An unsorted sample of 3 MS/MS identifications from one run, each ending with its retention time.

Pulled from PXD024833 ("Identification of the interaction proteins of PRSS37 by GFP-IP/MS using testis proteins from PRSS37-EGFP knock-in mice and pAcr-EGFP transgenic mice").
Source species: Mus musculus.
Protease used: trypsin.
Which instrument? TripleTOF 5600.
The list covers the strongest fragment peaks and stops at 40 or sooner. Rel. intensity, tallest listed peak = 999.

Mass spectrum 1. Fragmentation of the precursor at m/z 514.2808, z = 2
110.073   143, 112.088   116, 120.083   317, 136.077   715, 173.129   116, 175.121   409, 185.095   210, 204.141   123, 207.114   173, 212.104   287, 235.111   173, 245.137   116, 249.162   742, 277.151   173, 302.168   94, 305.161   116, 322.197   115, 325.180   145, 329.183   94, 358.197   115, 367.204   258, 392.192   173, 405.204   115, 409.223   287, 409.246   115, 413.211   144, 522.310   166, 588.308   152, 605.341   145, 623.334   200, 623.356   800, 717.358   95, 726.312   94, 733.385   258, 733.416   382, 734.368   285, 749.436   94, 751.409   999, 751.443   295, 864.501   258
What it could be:
- YLQTLSFR | 99%
Peak labels: 751.409 y6 | 623.356 y5 | 249.162 a2 | 136.077 imm Y | 175.121 y1 | 120.083 imm F | 409.223 y3 | 367.204 y6-H2O(2+) | 733.385 y6-H2O | 864.501 y7 | 207.114 SF-CO internal | 235.111 SF internal | 277.151 b2 | 392.192 y3-NH3 | 522.310 y4 | 605.341 y5-H2O | 112.088 imm R-NH3 | 305.161 y2-NH3
Elution time: 44.1 minutes

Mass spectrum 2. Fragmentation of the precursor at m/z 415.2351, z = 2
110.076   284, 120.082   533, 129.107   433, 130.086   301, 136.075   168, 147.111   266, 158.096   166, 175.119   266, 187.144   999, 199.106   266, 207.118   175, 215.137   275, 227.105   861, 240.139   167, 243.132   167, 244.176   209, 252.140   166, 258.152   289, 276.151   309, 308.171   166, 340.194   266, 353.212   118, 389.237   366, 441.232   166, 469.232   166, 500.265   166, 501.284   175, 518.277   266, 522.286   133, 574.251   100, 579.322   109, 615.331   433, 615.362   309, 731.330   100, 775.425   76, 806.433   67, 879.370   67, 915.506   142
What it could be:
- TIPELEK | 95%
Peak labels: 187.144 a2 | 615.331 y5 | 389.237 y3 | 276.151 y2 | 130.086 y1-NH3 | 215.137 b2 | 147.111 y1 | 518.277 y4 | 308.171 y5(2+) | 441.232 b4 | 500.265 y4-H2O
Elution time: 26.1 minutes

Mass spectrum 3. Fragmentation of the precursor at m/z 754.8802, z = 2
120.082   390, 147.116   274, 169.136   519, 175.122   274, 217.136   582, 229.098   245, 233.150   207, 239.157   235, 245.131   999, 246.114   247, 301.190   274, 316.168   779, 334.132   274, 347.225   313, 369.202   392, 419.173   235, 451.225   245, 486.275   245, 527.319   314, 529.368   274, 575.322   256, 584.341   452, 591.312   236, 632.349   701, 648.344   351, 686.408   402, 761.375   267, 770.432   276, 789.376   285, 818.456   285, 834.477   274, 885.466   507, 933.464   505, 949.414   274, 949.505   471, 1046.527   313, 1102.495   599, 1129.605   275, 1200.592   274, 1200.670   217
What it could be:
- LMAM[Oxidation]IDSVGPMTVK | 99%
Peak labels: 245.131 b2 | 316.168 b3 | 632.349 y6 | 217.136 a2 | 933.464 y9 | 347.225 y3 | 818.456 y8 | 575.322 y5
Elution time: 47.9 minutes